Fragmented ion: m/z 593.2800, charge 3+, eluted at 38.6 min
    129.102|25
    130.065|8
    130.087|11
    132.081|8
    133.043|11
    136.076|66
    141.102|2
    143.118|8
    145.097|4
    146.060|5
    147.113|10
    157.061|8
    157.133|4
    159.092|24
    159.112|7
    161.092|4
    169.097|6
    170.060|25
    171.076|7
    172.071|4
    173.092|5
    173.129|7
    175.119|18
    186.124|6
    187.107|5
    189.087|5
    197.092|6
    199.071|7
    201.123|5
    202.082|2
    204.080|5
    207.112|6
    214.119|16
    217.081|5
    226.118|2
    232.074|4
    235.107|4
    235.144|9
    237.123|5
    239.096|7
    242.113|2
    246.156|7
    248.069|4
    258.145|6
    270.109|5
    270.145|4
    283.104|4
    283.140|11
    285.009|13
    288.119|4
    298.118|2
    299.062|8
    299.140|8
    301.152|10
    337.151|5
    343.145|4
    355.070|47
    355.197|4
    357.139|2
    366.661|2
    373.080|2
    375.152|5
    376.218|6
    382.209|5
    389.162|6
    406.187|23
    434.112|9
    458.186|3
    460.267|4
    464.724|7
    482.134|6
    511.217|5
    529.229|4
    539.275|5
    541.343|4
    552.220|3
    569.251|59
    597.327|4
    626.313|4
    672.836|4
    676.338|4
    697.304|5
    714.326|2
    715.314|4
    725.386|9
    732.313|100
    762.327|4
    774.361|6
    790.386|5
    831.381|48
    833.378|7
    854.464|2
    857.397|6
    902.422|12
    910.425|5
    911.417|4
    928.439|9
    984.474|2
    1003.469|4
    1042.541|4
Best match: SSLRSEDTAVYYC[+57.0215]AR, probability 0.99
Elemental formula: C74H116N22O27S | Calculated monoisotopic mass: 1776.8101 Da | Mass error: +4.5 ppm | Bond coverage: 8 of 14 | Order not shown by the fragments: S1-D7
Annotated peaks: 175.119 y1 | 246.156 y2 | 406.187 y3 | 569.251 y4 | 732.313 y5 | 366.661 y5++ | 831.381 y6 | 902.422 y7 | 1003.469 y8 | 389.162 y3-NH3 | 552.220 y4-NH3 | 157.061 b2-H2O | 270.145 b3-H2O | 214.119 b4-NH3++ | 270.109 DTA-H2O internal | 288.119 DTA internal | 133.043 imm. C(cam) | 136.076 imm. Y

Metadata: Taxon: Homo sapiens. Fragmentation method: HCD.